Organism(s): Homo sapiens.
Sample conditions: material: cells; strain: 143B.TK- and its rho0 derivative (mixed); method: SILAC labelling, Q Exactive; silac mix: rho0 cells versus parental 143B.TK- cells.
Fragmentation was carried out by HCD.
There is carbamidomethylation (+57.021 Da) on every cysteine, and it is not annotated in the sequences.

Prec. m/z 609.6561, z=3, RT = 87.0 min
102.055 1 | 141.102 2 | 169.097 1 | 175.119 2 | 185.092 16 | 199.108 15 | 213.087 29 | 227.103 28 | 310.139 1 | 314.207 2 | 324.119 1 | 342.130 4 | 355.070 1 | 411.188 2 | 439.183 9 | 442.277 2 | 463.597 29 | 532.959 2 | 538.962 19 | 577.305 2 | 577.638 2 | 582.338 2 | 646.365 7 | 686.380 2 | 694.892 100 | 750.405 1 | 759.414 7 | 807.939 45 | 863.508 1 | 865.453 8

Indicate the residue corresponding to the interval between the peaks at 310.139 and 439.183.
For a gap of 129.044, the match is glutamate (E), with residue mass 129.043.

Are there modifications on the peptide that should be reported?
The answer is no.

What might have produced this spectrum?
PDPEPAGGSRPGPAVPGLR [99%]

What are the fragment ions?
ion	m/z
imm(E)	102.055
PA-CO internal	141.102
PA internal	169.097
y1	175.119
a2	185.092
PE-CO internal	199.108
b2	213.087
PE internal	227.103
b3	310.139
DPE-H2O internal	324.119
DPE internal	342.130
a4	411.188
b4	439.183
y4	442.277
y17 3+	538.962
y18 3+	577.305
y18 3+ M+1	577.638
y12 2+	582.338
y14 2+	646.365
y15-NH3 2+	686.380
y15 2+	694.892
y16-H2O 2+	750.405
y16 2+	759.414
y17 2+	807.939
y9	863.508
y18 2+	865.453